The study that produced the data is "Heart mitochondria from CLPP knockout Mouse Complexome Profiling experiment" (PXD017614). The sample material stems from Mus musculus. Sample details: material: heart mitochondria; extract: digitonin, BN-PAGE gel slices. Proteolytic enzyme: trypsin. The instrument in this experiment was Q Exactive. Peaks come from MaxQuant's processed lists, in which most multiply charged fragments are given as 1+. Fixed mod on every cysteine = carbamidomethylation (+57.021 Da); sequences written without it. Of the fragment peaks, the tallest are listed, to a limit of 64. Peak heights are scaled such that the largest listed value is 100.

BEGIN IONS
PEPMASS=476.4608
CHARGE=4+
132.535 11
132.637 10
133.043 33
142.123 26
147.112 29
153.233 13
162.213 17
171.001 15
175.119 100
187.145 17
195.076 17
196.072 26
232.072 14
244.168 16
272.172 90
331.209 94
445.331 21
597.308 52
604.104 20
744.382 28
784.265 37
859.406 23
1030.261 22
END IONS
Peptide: ITQACM(+15.99)EGHDFHEGVR
Confidence: 90%
Molecular formula: C78H119N25O27S2
Share of listed intensity explained: 48%
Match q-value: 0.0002
Protein match: 3-hydroxyisobutyryl-CoA hydrolase, mitochondrial (Hibch, Q8QZS1)
Position in protein: 331-346
Species: Mus musculus
Precursor neutral mass: 1901.814 Da
Residues the ladder does not order: I1-H9, H12-E13, G14-V15
Peak assignments: 133.043 is immonium C(cam) | 175.119 is y1 | 187.145 is a2 | 331.209 is y3 | 597.308 is y5 | 744.382 is y6 | 859.406 is y7